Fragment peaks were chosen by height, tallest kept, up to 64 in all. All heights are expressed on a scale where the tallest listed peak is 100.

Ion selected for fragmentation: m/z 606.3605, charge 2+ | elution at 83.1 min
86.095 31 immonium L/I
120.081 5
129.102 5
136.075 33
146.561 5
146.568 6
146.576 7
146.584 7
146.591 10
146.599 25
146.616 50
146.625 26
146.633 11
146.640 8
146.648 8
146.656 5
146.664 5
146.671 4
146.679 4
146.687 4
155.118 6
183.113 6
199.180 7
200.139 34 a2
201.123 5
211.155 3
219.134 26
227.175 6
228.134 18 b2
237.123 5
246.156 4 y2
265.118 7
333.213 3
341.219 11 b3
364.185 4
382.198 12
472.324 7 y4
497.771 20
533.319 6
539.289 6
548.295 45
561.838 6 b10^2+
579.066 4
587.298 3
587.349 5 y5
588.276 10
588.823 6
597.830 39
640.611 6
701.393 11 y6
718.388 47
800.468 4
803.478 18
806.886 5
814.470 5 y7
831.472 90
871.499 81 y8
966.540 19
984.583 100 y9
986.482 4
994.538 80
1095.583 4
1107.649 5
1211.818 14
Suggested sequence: NIIGINDIIRA
Confidence: high
Mods: none
Elemental formula: C53H94N16O16
Mass error: +2.5 ppm
Share of listed intensity explained: 29%
Backbone bonds with an ion: 8 of 10
Measured neutral mass: 1210.706 Da
Order taken from the database: N1-I2
Another precursor seems to contribute: RVFSDIIYTV, 2+, precursor 606.84. Ions: y2 219.13, y3 382.20, b6 718.39, b7 831.47, b8 994.54, b9 1095.58

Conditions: The sample was prepared from Homo sapiens. Conditions of this sample: run type: fraction series; strain: SK-N-MC expressing HLA-A*02:01; material: cells; health: Ewing sarcoma; treatment: untreated; extract: HLA class I peptides (bb7.2 immunoprecipitation); fraction: 10. Was there a digestion step? No, the peptides were measured without protease treatment. Which instrument? Orbitrap Fusion.